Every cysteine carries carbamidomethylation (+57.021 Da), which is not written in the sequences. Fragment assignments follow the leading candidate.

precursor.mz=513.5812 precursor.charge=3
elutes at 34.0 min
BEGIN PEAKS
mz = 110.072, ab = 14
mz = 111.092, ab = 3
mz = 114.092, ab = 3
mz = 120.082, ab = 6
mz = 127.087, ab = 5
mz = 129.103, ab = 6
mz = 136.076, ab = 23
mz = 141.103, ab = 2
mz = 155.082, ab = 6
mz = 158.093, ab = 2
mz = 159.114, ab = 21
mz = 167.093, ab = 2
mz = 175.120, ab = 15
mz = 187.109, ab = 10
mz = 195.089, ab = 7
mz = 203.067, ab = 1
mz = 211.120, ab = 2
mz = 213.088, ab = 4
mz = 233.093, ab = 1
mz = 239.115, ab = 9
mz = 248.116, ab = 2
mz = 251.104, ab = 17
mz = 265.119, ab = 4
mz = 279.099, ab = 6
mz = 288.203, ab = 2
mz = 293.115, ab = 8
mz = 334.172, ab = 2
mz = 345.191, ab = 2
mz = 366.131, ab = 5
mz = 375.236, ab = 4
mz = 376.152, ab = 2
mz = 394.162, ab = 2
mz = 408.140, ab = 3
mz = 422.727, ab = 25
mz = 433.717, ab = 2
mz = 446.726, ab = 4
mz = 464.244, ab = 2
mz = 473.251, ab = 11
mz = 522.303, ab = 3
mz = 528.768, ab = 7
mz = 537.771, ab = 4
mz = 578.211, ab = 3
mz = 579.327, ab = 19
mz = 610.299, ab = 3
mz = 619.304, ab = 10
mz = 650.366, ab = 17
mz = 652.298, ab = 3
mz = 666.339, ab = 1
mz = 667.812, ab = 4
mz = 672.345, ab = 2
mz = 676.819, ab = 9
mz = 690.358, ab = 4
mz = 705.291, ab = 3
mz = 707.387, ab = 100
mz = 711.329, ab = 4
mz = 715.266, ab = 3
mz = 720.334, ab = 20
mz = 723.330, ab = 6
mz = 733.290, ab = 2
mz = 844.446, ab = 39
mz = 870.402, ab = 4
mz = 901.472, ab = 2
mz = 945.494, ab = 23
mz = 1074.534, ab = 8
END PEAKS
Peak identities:
* 175.120 = y1 +R
* 288.203 = y2 +I
* 375.236 = y3 +S
* 522.303 = y4 +F
* 579.327 = y5 +G
* 650.366 = y6 +A
* 707.387 = y7 +G
* 844.446 = y8 +H
* 422.727 = y8²⁺
* 945.494 = y9 +T
* 473.251 = y9²⁺
* 1074.534 = y10 +E
* 537.771 = y10²⁺
* 619.304 = y11²⁺ +Y
* 676.819 = y12²⁺ +D
* 720.334 = y13²⁺ +S
* 187.109 = b2 +VS
* 158.093 = y1-NH3
* 690.358 = y7-NH3
* 345.191 = y7-H2O²⁺
* 464.244 = y9-H2O²⁺
* 528.768 = y10-H2O²⁺
* 610.299 = y11-H2O²⁺
* 667.812 = y12-H2O²⁺
* 711.329 = y13-H2O²⁺
* 159.114 = a2
* 167.093 = int. HG-CO
* 195.089 = int. HG
* 203.067 = int. SD
* 211.120 = int. TH-CO
* 239.115 = int. TH
* 251.104 = int. DY-CO
* 265.119 = int. YE-CO
* 279.099 = int. DY
* 293.115 = int. YE
* 366.131 = int. SDY
* 376.152 = int. YET-H2O
* 394.162 = int. YET
* 408.140 = int. DYE
* 110.072 = immonium H
* 120.082 = immonium F
* 136.076 = immonium Y
Best candidate: VSDYETHGAGFSIR
Confidence: almost certain, 99%
Calculated monoisotopic mass: 1537.7161 Da
Error: +3.7 ppm
Explained intensity: 87%
Protein's organism: Homo sapiens
Observed mass: 1537.722 Da

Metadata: The sample under study is from Homo sapiens. Frag. method: HCD.